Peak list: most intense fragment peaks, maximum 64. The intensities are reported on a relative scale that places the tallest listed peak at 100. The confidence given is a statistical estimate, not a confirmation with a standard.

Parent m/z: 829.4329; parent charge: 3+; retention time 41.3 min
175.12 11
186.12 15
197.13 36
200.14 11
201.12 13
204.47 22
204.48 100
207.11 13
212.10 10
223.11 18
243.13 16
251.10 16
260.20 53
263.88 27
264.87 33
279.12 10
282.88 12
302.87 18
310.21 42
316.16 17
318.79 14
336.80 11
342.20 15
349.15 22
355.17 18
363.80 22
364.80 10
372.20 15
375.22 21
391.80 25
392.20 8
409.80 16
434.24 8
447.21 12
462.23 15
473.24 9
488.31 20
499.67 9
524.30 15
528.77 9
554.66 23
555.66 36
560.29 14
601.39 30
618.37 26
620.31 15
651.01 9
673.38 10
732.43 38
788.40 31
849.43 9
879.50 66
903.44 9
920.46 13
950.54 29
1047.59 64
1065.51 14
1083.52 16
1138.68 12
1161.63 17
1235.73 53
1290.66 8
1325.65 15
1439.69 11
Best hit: FSNLWK(+57.02)SYLENPAFMLLDLK
Reliability: more likely than not
Observed mass: 2485.277 Da
Interpreted peaks:
879.50,y7
1047.59,y9
260.20,y2
732.43,y6
601.39,y5
950.54,y8
349.15,b3
375.22,y3
488.31,y4
316.16,internal PAF
1161.63,y10
1083.52,b8
342.20,internal LLD
1325.65,b10
462.23,b4
524.30,y9++
560.29,internal PAFML
1065.51,b8-H2O
207.11,a2
920.46,b7
447.21,internal PAFM
1439.69,b11
473.24,internal MLLD
903.44,b7-NH3
434.24,a4
392.20,internal FML
1290.66,y11

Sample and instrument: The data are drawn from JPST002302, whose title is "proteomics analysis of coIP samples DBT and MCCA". Species of origin: Mus musculus. Conditions of this sample: genotype: wild type; treatment: anti-DBT antibody pull-down. Proteins were proteolysed with trypsin. The fragmentation method was HCD, and the measurements were made on Q Exactive.